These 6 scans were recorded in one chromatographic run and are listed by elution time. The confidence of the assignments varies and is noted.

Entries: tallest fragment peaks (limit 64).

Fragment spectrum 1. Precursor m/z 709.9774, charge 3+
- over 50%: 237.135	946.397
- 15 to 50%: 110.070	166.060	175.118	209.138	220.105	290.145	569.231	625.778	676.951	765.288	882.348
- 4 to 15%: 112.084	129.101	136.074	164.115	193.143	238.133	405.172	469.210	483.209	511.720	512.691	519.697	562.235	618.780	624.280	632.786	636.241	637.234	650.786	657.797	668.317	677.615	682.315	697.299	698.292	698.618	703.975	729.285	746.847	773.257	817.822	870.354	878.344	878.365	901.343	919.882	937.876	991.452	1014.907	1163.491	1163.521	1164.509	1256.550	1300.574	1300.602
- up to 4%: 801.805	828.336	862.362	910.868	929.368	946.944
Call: VHKEC(pam)C(cam)HGDLLEC(cam)ADDR
Estimated confidence: 90%
Calculated monoisotopic mass: 2126.8932 Da; Precursor error: +8.1 ppm; Cleavages seen: 15 of 16; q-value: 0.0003
Peak assignments: y1 175.118, y2 290.145, y3 405.172, y5 636.241, y6 765.288, y7 878.365, y8 991.452, y10 1163.491, y11 1300.574, y11 2+ 650.786, y13 2+ 817.822, y14 2+ 882.348, y15 2+ 946.397, y16 2+ 1014.907, y16 3+ 676.951, b2 237.135, b5 668.317, b6 828.336, b7 2+ 483.209, b8 2+ 511.720, b9 2+ 569.231, b10 2+ 625.778, b11 2+ 682.315, b12 2+ 746.847, b14 2+ 862.362, b15 2+ 919.882, y15-NH3 2+ 937.876, b15-H2O 2+ 910.868, a2 209.138, p-H2O 3+ 703.975, imm. H 110.070

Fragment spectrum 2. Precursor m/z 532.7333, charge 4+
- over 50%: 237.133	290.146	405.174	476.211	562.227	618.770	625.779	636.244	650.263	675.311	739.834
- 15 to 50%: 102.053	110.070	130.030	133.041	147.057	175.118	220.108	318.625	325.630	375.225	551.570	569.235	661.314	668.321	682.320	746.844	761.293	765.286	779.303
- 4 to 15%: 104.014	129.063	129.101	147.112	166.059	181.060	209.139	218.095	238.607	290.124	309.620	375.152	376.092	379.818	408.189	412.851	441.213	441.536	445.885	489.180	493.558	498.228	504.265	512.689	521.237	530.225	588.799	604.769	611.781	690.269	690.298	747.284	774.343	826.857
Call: VHKEC(pam)C(cam)HGDLLEC(cam)ADDR
Estimated confidence: 70%
Peak assignments: y1 175.118, y2 290.146, y3 405.174, y4 476.211, y4 2+ 238.607, y5 636.244, y5 2+ 318.625, y6 765.286, b2 237.133, b5 668.321, b9 2+ 569.235, b9 3+ 379.818, b10 2+ 625.779, b11 2+ 682.320, b12 2+ 746.844, b12 3+ 498.228, b13 2+ 826.857, b13 3+ 551.570, y5-H2O 2+ 309.620, y6-H2O 747.284, a2 209.139, imm. H 110.070

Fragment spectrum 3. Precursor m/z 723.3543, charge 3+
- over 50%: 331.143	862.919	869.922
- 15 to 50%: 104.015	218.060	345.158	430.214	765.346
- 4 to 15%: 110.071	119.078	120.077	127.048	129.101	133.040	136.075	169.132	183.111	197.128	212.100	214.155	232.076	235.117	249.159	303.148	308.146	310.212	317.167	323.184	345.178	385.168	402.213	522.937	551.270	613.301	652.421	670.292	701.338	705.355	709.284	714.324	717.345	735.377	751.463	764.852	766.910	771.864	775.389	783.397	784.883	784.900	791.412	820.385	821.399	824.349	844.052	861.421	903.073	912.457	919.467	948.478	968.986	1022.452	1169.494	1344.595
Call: C(pam)GLVPVLAENYKTEGESC(cam)K
Estimated confidence: 40%
Peak assignments: y6 709.284, y11 1344.595, y13 2+ 764.852, y15 2+ 862.919, y16 2+ 912.457, y17 2+ 968.986, b2 232.076, b3 345.158, y1-H2O 129.101, a3 317.167, p-H2O 3+ 717.345, int. LVP 310.212, imm. Y 136.075

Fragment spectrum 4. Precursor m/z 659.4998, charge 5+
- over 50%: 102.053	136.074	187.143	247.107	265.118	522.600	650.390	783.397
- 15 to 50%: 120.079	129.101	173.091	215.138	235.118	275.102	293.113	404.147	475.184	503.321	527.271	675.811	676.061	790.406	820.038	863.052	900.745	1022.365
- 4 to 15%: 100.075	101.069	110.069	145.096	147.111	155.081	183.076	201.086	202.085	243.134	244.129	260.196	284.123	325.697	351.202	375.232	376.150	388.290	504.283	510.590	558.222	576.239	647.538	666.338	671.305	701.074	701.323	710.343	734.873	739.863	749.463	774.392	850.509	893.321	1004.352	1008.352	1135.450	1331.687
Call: EYEATLEEC(cam)C(cam)AKD(me)DPHAC(cam)YSTVFDKLK
Estimated confidence: 20%
Other candidates: EYEATLEEC(cam)C(cam)AKDD(me)PHAC(cam)YSTVFDKLK, probability 20%; EYEATLE(me)EC(cam)C(cam)AKDDPHAC(cam)YSTVFDKLK, probability 20%; EYEATLEE(me)C(cam)C(cam)AKDDPHAC(cam)YSTVFDKLK, probability 20%
Localization is not certain.
Peak assignments (first sequence): y1 147.111, y2 260.196, y3 388.290, y4 503.321, y5 650.390, y5 2+ 325.697, y6 749.463, y6 2+ 375.232, y7 850.509, y11 1331.687, y11 2+ 666.338, y12 2+ 734.873, y13 2+ 783.397, y13 3+ 522.600, y20 3+ 820.038, y21 3+ 863.052, y22 3+ 900.745, b2 293.113, y13-H2O 2+ 774.392, b2-H2O 275.102, b3-H2O 404.147, b4-H2O 475.184, b5-H2O 576.239, a1 102.053, a2 265.118, int. AT-H2O 155.081, int. AT 173.091, int. EA-H2O 183.076, int. EA 201.086, int. PH 235.118, int. LE 243.134, int. DK 244.129, int. FDKL 504.283, imm. H 110.069, imm. F 120.079, imm. Y 136.074

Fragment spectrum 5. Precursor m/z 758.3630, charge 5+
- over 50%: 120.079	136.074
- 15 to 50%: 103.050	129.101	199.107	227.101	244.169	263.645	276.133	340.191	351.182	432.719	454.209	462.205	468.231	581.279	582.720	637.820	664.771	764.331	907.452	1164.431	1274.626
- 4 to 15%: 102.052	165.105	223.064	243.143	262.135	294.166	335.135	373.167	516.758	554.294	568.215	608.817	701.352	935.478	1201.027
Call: RHPYFYAPELLYYANKYNGVFQEC(cam)C(cam)QAE(me)DK
Estimated confidence: 25%
Other candidates: RHPYFYAPELLYYANKYNGVFQEC(cam)C(cam)QAED(me)K, probability 5%
Localization is not certain.
Peak assignments (first sequence): y2 262.135, y6 764.331, y10 2+ 664.771, y19 2+ 1201.027, b2 294.166, b4 554.294, b5 701.352, b5 2+ 351.182, b6 2+ 432.719, b7 2+ 468.231, b8 2+ 516.758, b9 2+ 581.279, b10 1274.626, b10 2+ 637.820, y1-H2O 129.101, y9-NH3 1164.431, y9-NH3 2+ 582.720, int. FQ 276.133, int. YNG 335.135, int. PEL 340.191, imm. F 120.079, imm. Y 136.074

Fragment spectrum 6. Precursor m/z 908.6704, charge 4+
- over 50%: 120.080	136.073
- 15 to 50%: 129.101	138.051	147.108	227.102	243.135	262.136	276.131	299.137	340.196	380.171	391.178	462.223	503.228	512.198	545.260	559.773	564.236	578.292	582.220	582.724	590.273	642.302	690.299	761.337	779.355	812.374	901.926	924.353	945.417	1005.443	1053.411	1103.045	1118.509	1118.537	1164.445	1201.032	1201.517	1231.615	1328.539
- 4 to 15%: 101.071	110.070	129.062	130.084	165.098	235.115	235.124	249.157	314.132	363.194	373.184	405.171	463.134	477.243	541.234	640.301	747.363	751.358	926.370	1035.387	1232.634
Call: HPYFYAPELLYYANKYNGVFQEC(pam)C(cam)QAEDK
Estimated confidence: 90%
Calculated monoisotopic mass: 3630.6224 Da; Precursor error: +8.3 ppm; Cleavages seen: 15 of 28; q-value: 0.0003
Peak assignments: y2 262.136, y3 391.178, y4 462.223, y5 590.273, y7 924.353, y8 1053.411, y10 1328.539, y15 2+ 945.417, y19 2+ 1201.032, b2 235.115, b4 545.260, b6 779.355, b8 1005.443, b8 2+ 503.228, b9 1118.537, b9 2+ 559.773, b10 1231.615, b18 2+ 1103.045, y1-NH3 130.084, y8-H2O 1035.387, y9-NH3 1164.445, y9-H2O 2+ 582.220, y9-NH3 2+ 582.724, b3-H2O 380.171, b5-H2O 690.299, b6-H2O 761.337, a6 751.358, int. PE 227.102, int. EL 243.135, imm. Q 101.071, imm. H 110.070, imm. F 120.080, imm. Y 136.073

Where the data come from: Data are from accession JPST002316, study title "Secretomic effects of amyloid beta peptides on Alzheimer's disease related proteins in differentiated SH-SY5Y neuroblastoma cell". The sample analysed here came from Homo sapiens. The sample: strain: SH-SY5Y; material: culture medium (secretome); differentiation: retinoic acid and BDNF; dose: 100 µg/mL; medium: DMEM with 10% FBS; method: nanoLC ZenoTOF 7600 DDA. The proteins underwent trypsin digestion. The spectra were recorded with HCD fragmentation.